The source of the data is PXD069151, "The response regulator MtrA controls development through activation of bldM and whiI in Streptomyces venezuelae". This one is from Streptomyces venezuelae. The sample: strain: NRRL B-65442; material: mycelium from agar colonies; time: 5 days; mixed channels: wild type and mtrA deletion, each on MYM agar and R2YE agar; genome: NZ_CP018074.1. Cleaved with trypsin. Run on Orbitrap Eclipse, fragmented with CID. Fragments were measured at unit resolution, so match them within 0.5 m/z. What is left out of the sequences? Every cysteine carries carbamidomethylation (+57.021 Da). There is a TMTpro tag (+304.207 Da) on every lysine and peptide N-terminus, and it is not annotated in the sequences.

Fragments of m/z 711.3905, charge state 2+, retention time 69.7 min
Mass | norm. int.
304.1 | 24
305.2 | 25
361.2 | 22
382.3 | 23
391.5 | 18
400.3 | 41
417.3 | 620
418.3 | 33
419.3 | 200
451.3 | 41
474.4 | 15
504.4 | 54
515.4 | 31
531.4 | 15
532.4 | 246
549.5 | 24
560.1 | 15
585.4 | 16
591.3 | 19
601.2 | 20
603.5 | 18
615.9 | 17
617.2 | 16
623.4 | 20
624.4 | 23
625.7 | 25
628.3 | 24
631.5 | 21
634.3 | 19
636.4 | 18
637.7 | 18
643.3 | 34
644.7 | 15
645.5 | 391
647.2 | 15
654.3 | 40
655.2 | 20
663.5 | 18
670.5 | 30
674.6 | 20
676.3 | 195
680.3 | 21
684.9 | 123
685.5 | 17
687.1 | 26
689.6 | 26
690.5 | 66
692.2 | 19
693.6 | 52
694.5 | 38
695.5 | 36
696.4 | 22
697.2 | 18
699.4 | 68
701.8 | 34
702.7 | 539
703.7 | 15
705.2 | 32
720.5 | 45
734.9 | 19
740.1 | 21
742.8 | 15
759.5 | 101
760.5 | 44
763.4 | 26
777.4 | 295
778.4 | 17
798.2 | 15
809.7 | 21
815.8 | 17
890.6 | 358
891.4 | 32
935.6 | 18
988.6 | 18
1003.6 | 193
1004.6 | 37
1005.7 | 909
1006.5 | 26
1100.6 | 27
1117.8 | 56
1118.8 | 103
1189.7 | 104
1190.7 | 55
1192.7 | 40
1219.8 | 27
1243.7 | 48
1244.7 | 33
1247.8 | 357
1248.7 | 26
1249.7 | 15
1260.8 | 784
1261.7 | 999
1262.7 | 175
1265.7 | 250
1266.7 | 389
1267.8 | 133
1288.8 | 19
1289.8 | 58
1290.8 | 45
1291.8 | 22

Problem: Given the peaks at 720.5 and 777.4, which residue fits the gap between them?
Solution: Taking the difference yields 56.9, in agreement with glycine (G), residue mass 57.0.

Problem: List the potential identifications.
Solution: NIIGGMDLER - high, 99%

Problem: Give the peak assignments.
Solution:
304.1,y2
417.3,y3
720.5,y6
777.4,y7
1003.6,y9
419.3,b1
645.5,b3
759.5,b5
1005.7,b7
1118.8,b8
1247.8,b9
400.3,y3-NH3
1100.6,b8-H2O
504.4,a2
674.6,a4
532.4,y4 or b2
890.6,y8 or b6
702.7,prec-H2O(2+)
418.3,y3 iso1
778.4,y7 iso1
1004.6,y9 iso1
1006.5,b7 iso1
1248.7,b9 iso1